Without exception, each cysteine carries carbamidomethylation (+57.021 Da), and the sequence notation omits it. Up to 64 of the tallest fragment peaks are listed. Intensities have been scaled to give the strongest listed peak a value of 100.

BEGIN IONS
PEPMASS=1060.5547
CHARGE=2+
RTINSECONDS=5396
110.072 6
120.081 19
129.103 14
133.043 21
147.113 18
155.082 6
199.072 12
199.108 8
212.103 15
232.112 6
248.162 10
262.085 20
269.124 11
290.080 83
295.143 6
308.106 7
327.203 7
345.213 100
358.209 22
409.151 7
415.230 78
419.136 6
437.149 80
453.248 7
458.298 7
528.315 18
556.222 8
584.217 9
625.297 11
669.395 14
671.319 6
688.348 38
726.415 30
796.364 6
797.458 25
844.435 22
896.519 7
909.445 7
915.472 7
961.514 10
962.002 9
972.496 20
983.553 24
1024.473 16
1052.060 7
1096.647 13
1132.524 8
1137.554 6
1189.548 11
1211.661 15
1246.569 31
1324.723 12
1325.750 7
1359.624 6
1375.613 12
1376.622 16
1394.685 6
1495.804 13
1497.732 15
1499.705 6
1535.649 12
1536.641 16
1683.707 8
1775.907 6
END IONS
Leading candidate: PTGPSGQGNLDISVAGPNIPTK, 0.99
Modified residues: none
Molecular formula: C91H150N26O32
Calculated monoisotopic mass: 2119.0909 Da
Precursor error: +1.8 ppm
Share of listed intensity explained: 35%
Bond coverage: 14 of 21
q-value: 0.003
Precursor neutral mass: 2119.095 Da
Order not shown by the fragments: P1-T2, G3-Q7, G8-N9, P17-N18
Fragment matches:
345.213 → y3
726.415 → y7
797.458 → y8
983.553 → y10
147.113 → y1
1024.473 → b11
1211.661 → y12
129.103 → y1-H2O
669.395 → y6
1096.647 → y11
1495.804 → y15
269.124 → int GPN
625.297 → b7
961.514 → y20²⁺
248.162 → y2
199.108 → b2
327.203 → y3-H2O
458.298 → y4
909.445 → b10
896.519 → y9
1394.685 → b15
796.364 → b9
1137.554 → b12
1775.907 → b19

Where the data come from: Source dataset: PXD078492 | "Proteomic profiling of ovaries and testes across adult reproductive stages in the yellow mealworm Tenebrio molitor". Source organism: Tenebrio molitor. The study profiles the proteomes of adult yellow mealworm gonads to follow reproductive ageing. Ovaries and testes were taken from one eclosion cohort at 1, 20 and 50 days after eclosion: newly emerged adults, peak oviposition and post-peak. The sample: material: ovary; time: 1 days post-eclosion. Digestion of the proteins employed trypsin. Precursors were fragmented using HCD; instrument: Q Exactive HF.